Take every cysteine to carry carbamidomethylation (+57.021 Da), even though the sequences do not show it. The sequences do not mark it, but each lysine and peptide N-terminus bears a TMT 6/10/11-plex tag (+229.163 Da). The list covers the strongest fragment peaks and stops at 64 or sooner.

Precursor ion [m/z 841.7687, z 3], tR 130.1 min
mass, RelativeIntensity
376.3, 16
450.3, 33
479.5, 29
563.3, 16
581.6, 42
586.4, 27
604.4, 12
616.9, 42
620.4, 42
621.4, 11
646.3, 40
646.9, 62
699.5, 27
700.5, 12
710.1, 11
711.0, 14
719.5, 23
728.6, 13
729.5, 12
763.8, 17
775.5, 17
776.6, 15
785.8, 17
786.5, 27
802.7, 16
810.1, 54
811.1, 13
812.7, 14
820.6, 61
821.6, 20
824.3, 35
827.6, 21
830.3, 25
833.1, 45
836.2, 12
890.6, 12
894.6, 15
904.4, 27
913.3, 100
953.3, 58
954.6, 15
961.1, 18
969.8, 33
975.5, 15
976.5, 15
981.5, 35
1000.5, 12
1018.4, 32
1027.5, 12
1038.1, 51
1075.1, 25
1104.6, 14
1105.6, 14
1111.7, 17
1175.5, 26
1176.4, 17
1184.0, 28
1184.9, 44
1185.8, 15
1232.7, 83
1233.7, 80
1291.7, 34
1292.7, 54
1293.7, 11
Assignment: M(+15.99)QAQATVEGAPQLSM(+15.99)VGLFQR
How sure: 99%
Molecular formula: C105[13C]4H180N29[15N]O34S2; Share of listed intensity explained: 34%; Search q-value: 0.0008; From protein: Mitochondrial adenyl nucleotide antiporter SLC25A24 (Slc25a24, Q8BMD8); Protein's organism: Mus musculus; Stretches of unproven order: M1-T6, G9-A10, P11-L13, S14-M15, F19-R21
Annotation: {"450.3": "y3", "563.3": "y4", "616.9": "b10(2+)", "620.4": "y5", "621.4": "y5 13C", "646.3": "y11(2+)", "719.5": "y6", "820.6": "b14-H2O(2+)", "824.3": "y15(2+)", "953.3": "y8", "975.5": "b7", "981.5": "b17(2+)", "1104.6": "b8", "1232.7": "b10", "1233.7": "b10 13C", "1291.7": "y11"}

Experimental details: Source species: Mus musculus. Proteolysis: trypsin. Precursors were fragmented using CID. Fragment masses are of low resolution, good to about 0.5 m/z.